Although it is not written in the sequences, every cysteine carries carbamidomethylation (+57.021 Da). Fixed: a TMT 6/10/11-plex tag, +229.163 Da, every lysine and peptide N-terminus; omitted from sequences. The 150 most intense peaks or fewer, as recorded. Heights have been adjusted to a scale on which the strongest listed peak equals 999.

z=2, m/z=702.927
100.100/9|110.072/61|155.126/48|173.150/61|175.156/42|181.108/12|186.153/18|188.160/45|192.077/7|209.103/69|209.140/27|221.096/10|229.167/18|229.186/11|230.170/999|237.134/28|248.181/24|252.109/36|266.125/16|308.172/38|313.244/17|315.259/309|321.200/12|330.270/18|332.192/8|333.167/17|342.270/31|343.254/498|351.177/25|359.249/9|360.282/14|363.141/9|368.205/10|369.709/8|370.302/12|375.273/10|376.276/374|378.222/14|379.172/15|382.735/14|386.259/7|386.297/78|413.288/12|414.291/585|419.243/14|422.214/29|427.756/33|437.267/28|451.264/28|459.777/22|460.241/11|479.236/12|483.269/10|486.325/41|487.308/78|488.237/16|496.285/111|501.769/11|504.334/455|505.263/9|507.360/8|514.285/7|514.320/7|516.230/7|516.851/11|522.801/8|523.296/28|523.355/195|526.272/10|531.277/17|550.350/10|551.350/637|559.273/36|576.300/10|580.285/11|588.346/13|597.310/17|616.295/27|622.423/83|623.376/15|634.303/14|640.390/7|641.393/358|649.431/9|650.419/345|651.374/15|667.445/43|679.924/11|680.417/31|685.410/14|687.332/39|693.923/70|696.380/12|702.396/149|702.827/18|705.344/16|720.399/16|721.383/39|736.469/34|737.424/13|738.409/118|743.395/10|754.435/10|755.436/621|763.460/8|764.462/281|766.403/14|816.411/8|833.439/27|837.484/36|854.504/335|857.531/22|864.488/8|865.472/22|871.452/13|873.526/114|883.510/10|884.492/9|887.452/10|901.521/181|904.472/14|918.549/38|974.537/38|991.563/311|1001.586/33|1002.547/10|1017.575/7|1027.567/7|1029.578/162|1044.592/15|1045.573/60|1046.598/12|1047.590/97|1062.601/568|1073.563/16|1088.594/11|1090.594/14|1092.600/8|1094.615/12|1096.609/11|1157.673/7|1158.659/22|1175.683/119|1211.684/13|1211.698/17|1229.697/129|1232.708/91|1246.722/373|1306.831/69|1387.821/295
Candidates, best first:
* IAHVNHQK (prob. 0.99)
Monoisotopic mass: 1403.8403 Da
Share of listed intensity explained: 76%
Observed mass: 1403.839 Da
Peaks accounted for: 376.276 y1, 504.334 y2, 641.393 y3, 755.436 y4, 378.222 y4 2+, 854.504 y5, 427.756 y5 2+, 991.563 y6, 496.285 y6 2+, 1062.601 y7, 343.254 b1, 414.291 b2, 551.350 b3, 650.419 b4, 764.462 b5, 382.735 b5 2+, 901.521 b6, 451.264 b6 2+, 1029.578 b7, 359.249 y1-NH3, 486.325 y2-H2O, 487.308 y2-NH3, 737.424 y4-H2O, 738.409 y4-NH3, 369.709 y4-NH3 2+, 837.484 y5-NH3, 419.243 y5-NH3 2+, 974.537 y6-NH3, 1045.573 y7-NH3, 523.296 y7-NH3 2+, 883.510 b6-H2O, 884.492 b6-NH3, 315.259 a1, 386.297 a2, 523.355 a3, 622.423 a4, 736.469 a5, 873.526 a6, 1001.586 a7, 693.923 prec-H2O 2+, 181.108 AH-CO internal, 209.103 AH internal, 209.140 HV-CO internal, 237.134 HV internal, 252.109 NH internal, 266.125 HQ internal, 308.172 AHV internal, 351.177 HVN internal, 422.214 AHVN internal, 479.236 VNHQ internal, 488.237 HVNH internal, 110.072 imm H, 230.170 cleaved tag

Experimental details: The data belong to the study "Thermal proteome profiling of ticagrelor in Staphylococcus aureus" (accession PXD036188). Sample organism: Staphylococcus aureus. Recorded for this sample: tmt mix: ticagrelor doses and temperatures (2D thermal proteome profiling). Digestion: trypsin. Instrument = Q Exactive.